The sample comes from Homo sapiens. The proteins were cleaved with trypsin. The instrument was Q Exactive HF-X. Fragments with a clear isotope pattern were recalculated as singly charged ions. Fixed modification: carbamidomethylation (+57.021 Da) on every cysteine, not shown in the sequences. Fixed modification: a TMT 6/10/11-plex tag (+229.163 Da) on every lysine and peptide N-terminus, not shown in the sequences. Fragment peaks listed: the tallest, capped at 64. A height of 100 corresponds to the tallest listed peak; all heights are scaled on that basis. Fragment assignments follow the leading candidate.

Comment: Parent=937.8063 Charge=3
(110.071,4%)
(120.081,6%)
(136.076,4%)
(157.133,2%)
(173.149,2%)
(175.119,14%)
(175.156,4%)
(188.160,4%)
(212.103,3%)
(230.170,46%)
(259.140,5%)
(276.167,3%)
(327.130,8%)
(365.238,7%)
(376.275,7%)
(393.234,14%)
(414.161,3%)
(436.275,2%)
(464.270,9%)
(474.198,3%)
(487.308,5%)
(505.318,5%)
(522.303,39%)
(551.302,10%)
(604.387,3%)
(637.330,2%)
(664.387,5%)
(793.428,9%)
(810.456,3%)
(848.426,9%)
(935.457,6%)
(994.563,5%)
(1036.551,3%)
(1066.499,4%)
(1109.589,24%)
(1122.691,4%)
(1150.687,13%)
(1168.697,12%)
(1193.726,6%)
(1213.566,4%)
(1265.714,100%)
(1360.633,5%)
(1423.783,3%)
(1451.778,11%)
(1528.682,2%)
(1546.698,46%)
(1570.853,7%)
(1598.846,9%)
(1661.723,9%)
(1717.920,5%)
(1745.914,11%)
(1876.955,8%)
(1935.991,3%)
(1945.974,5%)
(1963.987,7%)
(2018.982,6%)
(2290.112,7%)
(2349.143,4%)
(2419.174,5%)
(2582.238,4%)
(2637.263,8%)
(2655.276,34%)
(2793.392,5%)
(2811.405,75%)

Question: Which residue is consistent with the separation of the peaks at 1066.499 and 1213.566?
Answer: The gap is 147.067, which matches phenylalanine (F), residue mass 147.068.

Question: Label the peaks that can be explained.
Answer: 175.119 y1 +R; 276.167 y2 +T; 522.303 y4 +FV; 637.330 y5 +D; 848.426 y7 +PN; 935.457 y8 +S; 1066.499 y9 +M; 1213.566 y10 +F; 1360.633 y11 +F; 1546.698 y13 +GE; 1661.723 y14 +N(deam); 2018.982 y15 +K; 2419.174 y19; 393.234 b1 +Y; 464.270 b2 +A; 551.302 b3 +S; 664.387 b4 +I; 793.428 b5 +E; 1150.687 b6 +K; 1265.714 b7 +N(deam); 1451.778 b9 +GE; 1598.846 b10 +F; 1745.914 b11 +F; 1876.955 b12 +M; 1963.987 b13 +S; 2290.112 b16 +PND; 259.140 y2-NH3; 1528.682 y13-H2O; 1945.974 b13-H2O; 365.238 a1; 436.275 a2; 1122.691 a6; 1423.783 a9; 1570.853 a10; 1717.920 a11; 1935.991 a13; 2811.405 precursor; 212.103 internal PN; 327.130 internal PND; 414.161 internal SPND; 474.198 internal PNDF; 487.308 internal EK; 120.081 immonium F; 136.076 immonium Y; 230.170 intact tag

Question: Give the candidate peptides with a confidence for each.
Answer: YASIEKN(deam)GEFFMSPNDFVTR - secure, 99%

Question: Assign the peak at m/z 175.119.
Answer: m/z 175.119 is due to y1, that is, the last residue (R), charge 1+.